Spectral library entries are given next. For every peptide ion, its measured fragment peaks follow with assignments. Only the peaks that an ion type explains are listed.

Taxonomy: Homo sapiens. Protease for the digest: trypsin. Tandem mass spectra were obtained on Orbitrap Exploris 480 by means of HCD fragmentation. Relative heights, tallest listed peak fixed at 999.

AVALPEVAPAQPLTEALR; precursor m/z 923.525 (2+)
143.118 86 a2
157.134 93 int AL-CO
171.113 207 b2
175.119 66 y1
185.129 69 int AL
199.108 37 int PE-CO
227.103 151 int PE
242.150 602 b3
326.171 179 int PEV
327.239 72 a4
355.234 59 b4
359.240 23 y3
397.208 148 int PEVA
548.311 39 y10^2
581.329 34 b6
583.829 26 y11^2
746.411 76 y14^2
799.467 148 y7
927.528 34 y8
998.566 36 y9
1095.615 893 y10
1166.652 373 y11
1265.721 133 y12
1394.762 69 y13
1474.797 24 y14-NH3
1491.816 999 y14
Estimated confidence: 0.99

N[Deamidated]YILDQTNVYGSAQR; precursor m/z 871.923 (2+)
136.076 559 Y immonium
175.119 468 y1
251.103 615 a2
279.098 999 b2
392.182 427 b3
518.269 392 y5
681.333 615 y6
780.406 205 y7
894.446 419 y8
995.490 619 y9
1123.550 549 y10
1221.557 145 y11-NH3
1238.579 998 y11
1351.662 651 y12
Estimated confidence: 0.95

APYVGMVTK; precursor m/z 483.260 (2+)
129.102 265 y1-H2O
130.087 126 y1-NH3
136.076 503 Y immonium
141.102 640 a2
147.113 254 y1
169.097 433 b2
173.129 31 int VT-CO
189.069 33 int GM
201.124 45 int VT
230.150 62 y2-H2O
233.129 416 int PY-CO
235.144 128 int YV-CO
248.161 259 y2
261.124 280 int PY
263.139 35 int YV
288.138 91 int VGM
320.161 52 int YVG
332.161 106 b3
347.229 107 y3
360.193 61 int PYV
387.206 34 int VGMV
389.185 48 int GMVT
403.234 47 a4
417.213 28 int PYVG
431.230 26 b4
447.741 696 y8^2
451.202 85 int YVGM
478.270 47 y4
488.252 21 b5
535.291 529 y5
548.254 57 int PYVGM
634.359 767 y6
647.321 52 int PYVGMV
797.423 999 y7
894.476 129 y8
Estimated confidence: 0.99

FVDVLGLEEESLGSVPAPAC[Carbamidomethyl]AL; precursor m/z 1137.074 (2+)
120.081 123 F immonium
133.043 77 C(cam) immonium
141.102 66 int PA-CO
169.097 165 int PA
173.129 48 int SL-CO
201.124 49 int SL
204.080 60 int AC[Carbamidomethyl]-CO
232.075 164 int AC[Carbamidomethyl]
240.134 64 int APA
266.149 38 int PAP
329.128 334 int PAC[Carbamidomethyl]
337.187 113 int PAPA
362.171 87 b3
363.171 163 y3
400.165 227 int APAC[Carbamidomethyl]
433.245 38 a4
461.241 67 b4
497.217 97 int PAPAC[Carbamidomethyl]
531.260 999 y5
568.257 127 int PAPAC[Carbamidomethyl]A
574.324 47 b5
602.294 78 y6
631.343 48 b6
699.350 826 y7
744.433 64 b7
798.419 109 y8
873.475 79 b8
1002.510 53 b9
1131.554 68 b10
1200.575 41 b11-H2O
1201.577 52 b11-H2O 13C
1218.590 56 b11
1313.660 37 b12-H2O
Estimated confidence: 0.99

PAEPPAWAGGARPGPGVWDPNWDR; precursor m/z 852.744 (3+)
141.102 337 a2
159.092 63 W immonium
169.097 534 b2
175.119 258 y1
195.113 104 int PP
199.108 63 int EP-CO
227.103 121 int EP
266.150 93 int PPA
298.140 290 b3
324.155 125 int EPP
395.193 86 b4
687.320 999 y5
735.366 74 b16^2
753.699 762 y21^3
868.916 159 y16^2
904.434 256 y17^2
997.474 201 y18^2
1032.992 105 y19^2
1033.493 148 y19^2 13C
1081.515 337 y20^2
1121.540 191 y21-NH3^2
1130.045 489 y21^2
1186.061 49 y22-NH3^2
1230.085 80 y23^2
1395.645 49 y12
Estimated confidence: 0.99